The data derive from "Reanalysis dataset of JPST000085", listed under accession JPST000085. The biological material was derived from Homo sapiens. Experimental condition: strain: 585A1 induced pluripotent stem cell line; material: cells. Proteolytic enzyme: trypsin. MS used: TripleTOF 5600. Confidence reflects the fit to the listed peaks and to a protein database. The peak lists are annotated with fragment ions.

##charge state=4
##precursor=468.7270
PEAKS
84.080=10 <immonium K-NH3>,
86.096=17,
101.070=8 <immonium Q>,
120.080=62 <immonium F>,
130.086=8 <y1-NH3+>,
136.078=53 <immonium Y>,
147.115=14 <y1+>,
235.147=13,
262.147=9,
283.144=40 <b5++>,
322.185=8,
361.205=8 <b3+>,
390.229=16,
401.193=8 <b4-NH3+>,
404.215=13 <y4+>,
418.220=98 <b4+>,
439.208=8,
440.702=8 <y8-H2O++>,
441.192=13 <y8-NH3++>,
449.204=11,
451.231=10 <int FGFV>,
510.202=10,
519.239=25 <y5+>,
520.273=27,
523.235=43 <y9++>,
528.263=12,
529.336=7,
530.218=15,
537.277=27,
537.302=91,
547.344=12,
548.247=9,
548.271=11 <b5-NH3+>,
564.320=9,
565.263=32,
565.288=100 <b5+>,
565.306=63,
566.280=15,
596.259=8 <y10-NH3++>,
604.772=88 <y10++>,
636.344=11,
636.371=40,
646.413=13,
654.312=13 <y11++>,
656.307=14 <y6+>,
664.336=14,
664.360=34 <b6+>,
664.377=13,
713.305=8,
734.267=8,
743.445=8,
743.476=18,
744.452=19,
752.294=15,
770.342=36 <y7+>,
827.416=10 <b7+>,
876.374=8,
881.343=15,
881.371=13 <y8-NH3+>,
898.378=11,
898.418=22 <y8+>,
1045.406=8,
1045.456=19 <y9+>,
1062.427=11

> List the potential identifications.
RGFGFVYFQNHDAADK, 99%

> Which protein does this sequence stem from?
Heterogeneous nuclear ribonucleoprotein A0 (HNRNPA0, Q13151), residues 139 to 154.